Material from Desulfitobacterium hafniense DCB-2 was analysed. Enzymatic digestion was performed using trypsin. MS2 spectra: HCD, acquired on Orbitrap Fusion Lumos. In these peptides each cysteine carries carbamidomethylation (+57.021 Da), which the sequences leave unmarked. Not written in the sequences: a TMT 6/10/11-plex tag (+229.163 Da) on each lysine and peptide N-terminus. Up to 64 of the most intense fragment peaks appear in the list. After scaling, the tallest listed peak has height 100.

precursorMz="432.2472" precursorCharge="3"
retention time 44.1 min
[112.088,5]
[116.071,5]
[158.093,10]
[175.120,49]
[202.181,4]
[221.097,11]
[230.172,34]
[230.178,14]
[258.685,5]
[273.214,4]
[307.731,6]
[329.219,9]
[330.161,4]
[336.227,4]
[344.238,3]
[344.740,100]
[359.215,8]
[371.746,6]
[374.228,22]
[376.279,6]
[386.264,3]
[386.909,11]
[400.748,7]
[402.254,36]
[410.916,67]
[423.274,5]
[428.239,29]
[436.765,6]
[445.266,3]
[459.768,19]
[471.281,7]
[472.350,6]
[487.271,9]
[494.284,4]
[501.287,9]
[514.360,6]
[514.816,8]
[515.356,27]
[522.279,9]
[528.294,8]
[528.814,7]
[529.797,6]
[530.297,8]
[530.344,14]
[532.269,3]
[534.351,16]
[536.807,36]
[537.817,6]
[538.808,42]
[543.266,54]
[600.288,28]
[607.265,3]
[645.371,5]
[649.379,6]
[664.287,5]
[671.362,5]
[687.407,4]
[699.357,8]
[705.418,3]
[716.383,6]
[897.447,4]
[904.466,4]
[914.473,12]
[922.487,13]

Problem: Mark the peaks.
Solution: y1 +R (175.120); y4²⁺ +GVK (344.740); y5²⁺ +D (402.254); y6²⁺ +D (459.768); b3 +M(+15.99)DD (607.265); b4 +G (664.287); y1-NH3 (158.093); y2-NH3 (515.356); y4-NH3²⁺ (336.227); b2-CH4SO (428.239); b3-CH4SO (543.266); b4-CH4SO (600.288); b5-CH4SO (699.357); precursor-CH4SO³⁺ (410.916); GVK internal (514.360); imm(R-NH3) (112.088); cleaved tag (230.172)

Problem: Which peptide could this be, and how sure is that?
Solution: M(+15.99)DDGVKR (prob. 0.99)